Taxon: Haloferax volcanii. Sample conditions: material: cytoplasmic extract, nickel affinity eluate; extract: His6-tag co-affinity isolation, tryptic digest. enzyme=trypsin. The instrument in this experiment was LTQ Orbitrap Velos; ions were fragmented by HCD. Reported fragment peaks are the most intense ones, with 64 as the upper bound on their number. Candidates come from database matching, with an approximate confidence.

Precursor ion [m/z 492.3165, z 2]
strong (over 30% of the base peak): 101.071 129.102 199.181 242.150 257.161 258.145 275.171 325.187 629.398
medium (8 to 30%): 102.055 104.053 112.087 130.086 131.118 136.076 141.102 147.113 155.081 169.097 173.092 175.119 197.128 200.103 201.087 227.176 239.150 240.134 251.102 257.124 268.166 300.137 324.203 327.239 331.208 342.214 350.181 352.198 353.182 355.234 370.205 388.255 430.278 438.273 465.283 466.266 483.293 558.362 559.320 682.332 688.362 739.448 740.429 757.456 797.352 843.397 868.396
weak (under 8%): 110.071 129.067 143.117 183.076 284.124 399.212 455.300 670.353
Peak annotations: 101.071 (immonium Q) | 129.102 (y1-H2O) | 130.086 (y1-NH3) | 147.113 (y1) | 199.181 (a2) | 227.176 (b2) | 242.150 (int(AGL)) | 257.124 (int(QAG)) | 257.161 (y2-H2O) | 258.145 (y2-NH3) | 275.171 (y2) | 327.239 (a3) | 355.234 (b3) | 388.255 (y3) | 455.300 (a5) | 465.283 (b5-H2O) | 466.266 (b5-NH3) | 483.293 (b5) | 558.362 (y5) | 629.398 (y6) | 740.429 (y7-NH3) | 757.456 (y7)
Plausible peptides:
* LLQAGLIQK: very strong
Modified residues: none | Molecular formula: C45H82N12O12 | Precursor error: +0.9 ppm | Share of listed intensity explained: 52% | Bonds covered: 7 of 8 | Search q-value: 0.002 | Species: Haloferax volcanii | Observed mass: 982.618 Da | Order not shown by the fragments: none